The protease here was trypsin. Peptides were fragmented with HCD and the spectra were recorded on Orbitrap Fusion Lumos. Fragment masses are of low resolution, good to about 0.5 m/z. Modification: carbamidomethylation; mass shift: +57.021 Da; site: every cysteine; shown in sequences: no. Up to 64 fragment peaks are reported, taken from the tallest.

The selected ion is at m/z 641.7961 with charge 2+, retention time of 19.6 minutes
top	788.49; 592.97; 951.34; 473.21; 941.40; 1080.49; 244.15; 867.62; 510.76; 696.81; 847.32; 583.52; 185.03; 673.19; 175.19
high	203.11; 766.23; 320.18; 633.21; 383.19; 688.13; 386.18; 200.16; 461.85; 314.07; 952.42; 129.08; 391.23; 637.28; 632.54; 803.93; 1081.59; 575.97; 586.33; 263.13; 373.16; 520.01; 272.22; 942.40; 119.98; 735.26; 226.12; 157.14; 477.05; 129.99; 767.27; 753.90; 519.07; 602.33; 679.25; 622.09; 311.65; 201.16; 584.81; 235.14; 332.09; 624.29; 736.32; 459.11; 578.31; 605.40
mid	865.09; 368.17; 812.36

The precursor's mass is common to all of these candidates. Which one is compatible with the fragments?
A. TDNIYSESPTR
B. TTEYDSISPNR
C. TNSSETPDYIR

B, sequence TTEYDSISPNR.

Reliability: 0.99
Annotated peaks: 788.49: y7, 951.34: y8, 473.21: y4, 1080.49: y9, 185.03: b2-H2O, 673.19: y6, 175.19: y1 or a2, 203.11: b2, 386.18: y3, 314.07: b3-H2O, 952.42: y8 isotope, 1081.59: y9 isotope, 586.33: y5, 157.14: y1-H2O, 477.05: b4-H2O, 679.25: b6-H2O, 332.09: b3, 368.17: y3-H2O